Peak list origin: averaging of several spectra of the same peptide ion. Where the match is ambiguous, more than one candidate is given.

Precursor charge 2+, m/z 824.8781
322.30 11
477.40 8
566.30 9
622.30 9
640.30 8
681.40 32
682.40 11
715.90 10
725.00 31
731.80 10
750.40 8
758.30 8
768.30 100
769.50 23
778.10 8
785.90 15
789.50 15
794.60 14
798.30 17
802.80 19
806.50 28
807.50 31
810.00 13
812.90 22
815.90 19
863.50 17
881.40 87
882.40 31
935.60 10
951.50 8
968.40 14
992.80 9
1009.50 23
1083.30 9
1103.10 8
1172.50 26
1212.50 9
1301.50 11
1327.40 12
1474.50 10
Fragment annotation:
  322.30 y(2)
  477.40 b(4)
  566.30 y(4)
  622.30 b(5)-H2O
  640.30 b(5)
  681.40 y(5)
  682.40 y(5) iso1
  715.90 y(11)-H2O^2
  725.00 y(11)^2
  750.40 b(6)-H2O
  768.30 y(6)
  815.90 precursor-H2O^2
  863.50 b(7)-H2O
  881.40 y(7)
  882.40 y(7) iso1
  951.50 b(8)-NH3
  968.40 b(8)
  1009.50 y(8)
  1172.50 y(9)
  1212.50 b(10)
  1301.50 y(10)
  1327.40 b(11)
  1474.50 b(12)
Candidates, best first:
* SLFEYQLSDEDFR (near certain)
Modified residues: none
Molecular formula: C74H105N17O26
Organism: Schizosaccharomyces pombe

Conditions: This sample is of Schizosaccharomyces pombe origin. Method used for fragmentation: CID. Fragments were measured at unit resolution, so match them within 0.5 m/z.